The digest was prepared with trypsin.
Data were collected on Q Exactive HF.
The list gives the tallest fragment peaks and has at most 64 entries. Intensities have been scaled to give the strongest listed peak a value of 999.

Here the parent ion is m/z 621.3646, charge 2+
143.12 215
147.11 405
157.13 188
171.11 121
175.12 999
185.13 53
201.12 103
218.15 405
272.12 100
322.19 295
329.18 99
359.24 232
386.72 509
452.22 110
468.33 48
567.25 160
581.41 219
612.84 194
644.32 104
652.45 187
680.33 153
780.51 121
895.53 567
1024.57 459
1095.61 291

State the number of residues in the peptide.
Residue count: 11.

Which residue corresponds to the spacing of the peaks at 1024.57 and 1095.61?
Difference 71.04, in line with alanine (A) (residue mass 71.04).

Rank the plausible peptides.
RVIVLAQDEAK
Confidence in the match: 0.99

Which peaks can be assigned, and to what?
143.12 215 unknown
147.11 405 y1
157.13 188 int. LA-CO
171.11 121 unknown
175.12 999 unknown
185.13 53 int. LA
201.12 103 y2-NH3
218.15 405 y2
272.12 100 unknown
322.19 295 unknown
329.18 99 y3-H2O
359.24 232 unknown
386.72 509 unknown
452.22 110 unknown
468.33 48 b4
567.25 160 unknown
581.41 219 b5
612.84 194 prec-NH3^2
644.32 104 unknown
652.45 187 b6
680.33 153 unknown
780.51 121 b7
895.53 567 b8
1024.57 459 b9
1095.61 291 b10

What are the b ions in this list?
b4, b5, b6, b7, b8, b9 and b10.

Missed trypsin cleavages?
missed=1; after R1.

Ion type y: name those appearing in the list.
y1 and y2.